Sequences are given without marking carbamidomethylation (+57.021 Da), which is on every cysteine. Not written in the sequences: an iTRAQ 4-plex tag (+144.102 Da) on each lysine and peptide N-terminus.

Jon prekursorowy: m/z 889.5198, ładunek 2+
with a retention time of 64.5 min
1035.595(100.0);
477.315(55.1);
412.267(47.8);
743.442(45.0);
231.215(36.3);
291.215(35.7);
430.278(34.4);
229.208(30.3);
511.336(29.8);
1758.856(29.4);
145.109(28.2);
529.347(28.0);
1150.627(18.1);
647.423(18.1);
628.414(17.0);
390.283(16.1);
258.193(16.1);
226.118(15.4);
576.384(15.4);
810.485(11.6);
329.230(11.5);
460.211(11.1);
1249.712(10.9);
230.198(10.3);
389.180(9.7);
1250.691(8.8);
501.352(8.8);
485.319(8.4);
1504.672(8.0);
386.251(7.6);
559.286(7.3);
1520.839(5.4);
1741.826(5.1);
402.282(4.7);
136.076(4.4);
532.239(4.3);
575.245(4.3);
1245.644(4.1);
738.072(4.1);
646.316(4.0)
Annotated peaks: 1035.595 [y8]; 477.315 [y3]; 412.267 [b3-H2O]; 743.442 [b6]; 291.215 [y1]; 430.278 [b3]; 511.336 [b4-H2O]; 145.109 [intact tag]; 529.347 [b4]; 1150.627 [y9]; 647.423 [y5]; 628.414 [b5]; 390.283 [y2]; 258.193 [b1]; 226.118 [internal PQ]; 576.384 [y4]; 810.485 [y6]; 329.230 [b2]; 230.198 [a1]; 389.180 [internal PQY]; 501.352 [a4]; 559.286 [internal PQYAV]; 1520.839 [y13]; 402.282 [a3]; 136.076 [immonium Y]; 646.316 [internal PQYAVS]
Peptide: IATVVDPQYAVSVK
Reliability: very strong, 99%
PTMs: only the fixed ones | Molecular formula: C76[13C]6H136N18[15N]2O23 | Calculated monoisotopic mass: 1777.0229 Da | Precursor error: +1.2 ppm | Share of listed intensity explained: 78% | Cleavages seen: 12 of 13 | Residues the ladder does not order: P7-Q8

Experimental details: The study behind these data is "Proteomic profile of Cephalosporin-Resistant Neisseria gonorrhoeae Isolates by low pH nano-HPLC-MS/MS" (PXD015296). Sample from Neisseria gonorrhoeae. Experimental condition: material: cells; medium: GC agar; time: 20 h growth; extract: whole-cell lysate, tryptic peptides; itraq channels: reference strain ATCC 49226 (114) and three cephalosporin-resistant clinical isolates (115, 116, 117). Peptides were produced with trypsin as the protease. The instrument used was Q Exactive.